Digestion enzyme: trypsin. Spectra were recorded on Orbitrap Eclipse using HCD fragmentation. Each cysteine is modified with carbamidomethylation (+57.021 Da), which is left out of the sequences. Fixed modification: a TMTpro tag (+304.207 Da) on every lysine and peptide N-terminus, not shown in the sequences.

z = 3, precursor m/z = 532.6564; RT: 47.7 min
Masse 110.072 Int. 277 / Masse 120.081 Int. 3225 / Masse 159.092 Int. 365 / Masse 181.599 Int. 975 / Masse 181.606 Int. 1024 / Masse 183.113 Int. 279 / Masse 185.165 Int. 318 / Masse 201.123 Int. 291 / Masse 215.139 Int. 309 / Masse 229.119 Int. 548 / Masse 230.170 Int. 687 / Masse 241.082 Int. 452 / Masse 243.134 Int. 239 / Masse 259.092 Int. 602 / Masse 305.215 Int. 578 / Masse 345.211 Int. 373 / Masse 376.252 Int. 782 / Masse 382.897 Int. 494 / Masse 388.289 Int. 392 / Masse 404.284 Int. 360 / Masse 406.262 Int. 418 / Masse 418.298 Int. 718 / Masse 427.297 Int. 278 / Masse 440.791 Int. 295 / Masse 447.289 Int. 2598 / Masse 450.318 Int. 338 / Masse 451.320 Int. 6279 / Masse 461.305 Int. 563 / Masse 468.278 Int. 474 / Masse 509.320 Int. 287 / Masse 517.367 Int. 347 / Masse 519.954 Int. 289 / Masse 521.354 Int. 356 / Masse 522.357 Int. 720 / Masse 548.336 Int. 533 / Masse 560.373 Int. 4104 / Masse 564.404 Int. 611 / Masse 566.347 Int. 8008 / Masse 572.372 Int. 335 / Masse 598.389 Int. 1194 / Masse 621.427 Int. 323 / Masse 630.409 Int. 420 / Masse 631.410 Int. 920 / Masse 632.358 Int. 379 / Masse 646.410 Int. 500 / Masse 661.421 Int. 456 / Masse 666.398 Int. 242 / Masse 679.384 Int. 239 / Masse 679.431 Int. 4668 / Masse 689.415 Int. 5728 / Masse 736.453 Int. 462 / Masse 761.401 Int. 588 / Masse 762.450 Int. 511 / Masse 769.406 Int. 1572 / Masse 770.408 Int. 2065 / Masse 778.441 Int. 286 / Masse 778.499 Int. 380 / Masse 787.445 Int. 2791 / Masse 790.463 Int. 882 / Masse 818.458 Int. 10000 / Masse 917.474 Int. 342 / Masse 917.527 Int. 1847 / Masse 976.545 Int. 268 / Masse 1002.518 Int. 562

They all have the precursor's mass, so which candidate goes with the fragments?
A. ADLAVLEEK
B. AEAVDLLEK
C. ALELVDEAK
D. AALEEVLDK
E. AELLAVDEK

Answer: D
The matched b and y ions number 2 for A, 2 for B, 3 for C, 10 for D and 2 for E.

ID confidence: very high, 99%
Marked peaks:
int(EV-28) 201.123
int(LE-28) 215.139
int(EV) 229.119
int(EE-18) 241.082
int(LE) 243.134
int(EE) 259.092
intact tag 305.215
b1 376.252
b2 447.289
y1 451.320
y2-18 548.336
b3 560.373
y2 566.347
y3-18 661.421
y3 679.431
b4 689.415
y4 778.499
a5 790.463
b5 818.458
b6 917.527